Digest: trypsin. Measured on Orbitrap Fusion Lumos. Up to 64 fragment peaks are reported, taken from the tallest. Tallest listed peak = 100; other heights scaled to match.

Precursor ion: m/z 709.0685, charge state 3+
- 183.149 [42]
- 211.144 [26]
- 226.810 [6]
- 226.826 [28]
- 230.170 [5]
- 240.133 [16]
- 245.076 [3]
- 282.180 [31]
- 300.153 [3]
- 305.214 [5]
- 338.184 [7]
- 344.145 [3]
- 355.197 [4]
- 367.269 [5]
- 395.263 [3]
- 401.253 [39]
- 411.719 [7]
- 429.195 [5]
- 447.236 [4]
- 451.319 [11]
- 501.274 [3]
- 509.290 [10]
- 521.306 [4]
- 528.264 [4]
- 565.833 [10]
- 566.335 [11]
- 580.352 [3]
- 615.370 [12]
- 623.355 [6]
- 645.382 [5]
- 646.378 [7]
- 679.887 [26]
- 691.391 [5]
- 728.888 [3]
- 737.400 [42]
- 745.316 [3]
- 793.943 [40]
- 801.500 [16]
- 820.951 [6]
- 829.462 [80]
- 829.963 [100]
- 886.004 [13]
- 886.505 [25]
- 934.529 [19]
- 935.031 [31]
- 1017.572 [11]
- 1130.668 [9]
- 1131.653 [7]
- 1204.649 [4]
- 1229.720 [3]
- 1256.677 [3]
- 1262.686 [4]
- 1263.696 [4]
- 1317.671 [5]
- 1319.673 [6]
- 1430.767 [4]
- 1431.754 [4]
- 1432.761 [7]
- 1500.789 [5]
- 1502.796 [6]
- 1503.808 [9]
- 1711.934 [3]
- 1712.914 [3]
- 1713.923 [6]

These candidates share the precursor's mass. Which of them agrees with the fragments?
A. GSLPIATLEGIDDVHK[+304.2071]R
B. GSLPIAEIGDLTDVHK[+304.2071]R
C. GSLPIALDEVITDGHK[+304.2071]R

Option C.

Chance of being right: 0.99
Annotated peaks:
- 829.963: y12²⁺ isotope
- 829.462: y12²⁺
- 737.400: y10²⁺
- 183.149: internal LP-CO
- 793.943: y11²⁺
- 401.253: y4²⁺
- 935.031: y14²⁺ isotope
- 282.180: internal PIA
- 211.144: internal LP
- 679.887: y9²⁺
- 886.505: y13²⁺ isotope
- 934.529: y14²⁺
- 240.133: b3-H2O
- 801.500: y4
- 886.004: y13²⁺
- 615.370: y8²⁺
- 566.335: y7²⁺ isotope
- 1017.572: y6
- 565.833: y7²⁺
- 509.290: y6²⁺
- 623.355: y14³⁺
- 820.951: y12-NH3²⁺
- 429.195: internal ALDE
- 305.214: cleaved tag
- 355.197: b4
- 521.306: b6-H2O
- 344.145: internal DEV
- 245.076: internal DE
- 1229.720: y8
- 728.888: y10-NH3²⁺
- 395.263: internal LPIA
- 300.153: internal ALD